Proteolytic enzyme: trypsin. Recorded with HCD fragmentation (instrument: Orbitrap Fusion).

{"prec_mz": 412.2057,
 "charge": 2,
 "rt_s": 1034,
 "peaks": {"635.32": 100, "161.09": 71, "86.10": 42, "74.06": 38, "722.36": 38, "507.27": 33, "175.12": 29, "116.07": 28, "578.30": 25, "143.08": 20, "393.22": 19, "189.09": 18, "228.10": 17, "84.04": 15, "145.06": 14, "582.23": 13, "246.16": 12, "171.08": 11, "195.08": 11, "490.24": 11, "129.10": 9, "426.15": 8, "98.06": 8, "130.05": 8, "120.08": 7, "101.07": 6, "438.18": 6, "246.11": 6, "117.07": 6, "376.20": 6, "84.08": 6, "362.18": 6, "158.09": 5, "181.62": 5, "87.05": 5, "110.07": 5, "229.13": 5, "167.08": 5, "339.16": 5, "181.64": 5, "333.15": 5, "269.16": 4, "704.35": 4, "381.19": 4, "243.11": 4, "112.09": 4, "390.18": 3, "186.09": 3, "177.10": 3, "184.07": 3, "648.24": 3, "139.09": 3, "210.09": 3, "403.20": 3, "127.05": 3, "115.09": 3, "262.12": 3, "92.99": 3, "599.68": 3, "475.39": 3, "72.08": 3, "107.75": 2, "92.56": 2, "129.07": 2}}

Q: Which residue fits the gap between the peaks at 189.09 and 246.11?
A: gap=57.02; residue=glycine (G); residue mass=57.02

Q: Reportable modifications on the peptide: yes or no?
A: None.

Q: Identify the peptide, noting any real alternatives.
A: TSGANFAR - almost certain

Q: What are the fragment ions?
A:
* 175.12 = y1
* 246.16 = y2
* 393.22 = y3
* 507.27 = y4
* 578.30 = y5
* 635.32 = y6
* 722.36 = y7
* 189.09 = b2
* 246.11 = b3
* 158.09 = y1-NH3
* 229.13 = y2-NH3
* 376.20 = y3-NH3
* 490.24 = y4-NH3
* 704.35 = y7-H2O
* 171.08 = b2-H2O
* 228.10 = b3-H2O
* 74.06 = a1
* 161.09 = a2
* 403.20 = p-H2O++
* 101.07 = internal GA-CO
* 117.07 = internal SG-CO
* 127.05 = internal SG-H2O
* 129.07 = internal GA
* 145.06 = internal SG
* 186.09 = internal AN
* 243.11 = internal GAN
* 262.12 = internal NF
* 333.15 = internal ANF
* 390.18 = internal GANF
* 87.05 = N immonium
* 112.09 = R-NH3 immonium
* 120.08 = F immonium

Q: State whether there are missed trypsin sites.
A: It has none.

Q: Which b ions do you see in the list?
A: b2 and b3.